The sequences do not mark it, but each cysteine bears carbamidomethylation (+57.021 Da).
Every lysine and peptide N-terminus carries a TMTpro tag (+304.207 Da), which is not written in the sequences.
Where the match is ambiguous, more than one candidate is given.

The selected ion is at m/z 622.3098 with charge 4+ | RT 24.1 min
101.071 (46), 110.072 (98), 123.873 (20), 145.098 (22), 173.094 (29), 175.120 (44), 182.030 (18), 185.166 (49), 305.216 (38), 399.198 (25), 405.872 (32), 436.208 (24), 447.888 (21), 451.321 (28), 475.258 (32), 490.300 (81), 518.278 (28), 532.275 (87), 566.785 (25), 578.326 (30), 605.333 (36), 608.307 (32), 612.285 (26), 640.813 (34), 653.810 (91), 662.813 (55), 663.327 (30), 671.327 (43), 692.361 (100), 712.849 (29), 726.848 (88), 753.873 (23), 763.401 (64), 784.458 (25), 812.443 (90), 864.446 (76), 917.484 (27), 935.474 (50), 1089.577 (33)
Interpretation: WSPHHNCTQVATASDTTLR
Confidence in the match: 0.99
Modified residues: only the fixed ones
Theoretical neutral mass: 2485.2093 Da
Explained intensity: 70%
Protein: EARP and GARP complex-interacting protein 1 (Eipr1, Q8K0G5)
Protein positions: 192-210
Organism: Mus musculus
Precursor neutral mass: 2485.210 Da
Interpreted peaks:
175.120  y1
490.300  y4
605.333  y5
692.361  y6
763.401  y7
864.446  y8
935.474  y9
578.326  b2
812.443  b4
475.258  b5(2+)
532.275  b6(2+)
612.285  b7(2+)
662.813  b8(2+)
726.848  b9(2+)
917.484  y9-H2O
653.810  b8-H2O(2+)
145.098  internal AT-CO
173.094  internal AT
101.071  imm Q
110.072  imm H
305.216  intact tag

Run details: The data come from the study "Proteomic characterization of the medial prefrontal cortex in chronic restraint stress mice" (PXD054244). Species of origin: Mus musculus. Chronic restraint stress was used to model depression in mice, and proteins of the medial prefrontal cortex were compared between stressed and control mice by TMT-labelled quantitative proteomics. Differential proteins were analysed for functional enrichment, pointing to synaptic function, autophagy and Wnt2b/beta-catenin signalling. Conditions of this sample: material: medial prefrontal cortex. Protease: trypsin. The data come from Orbitrap Fusion Lumos.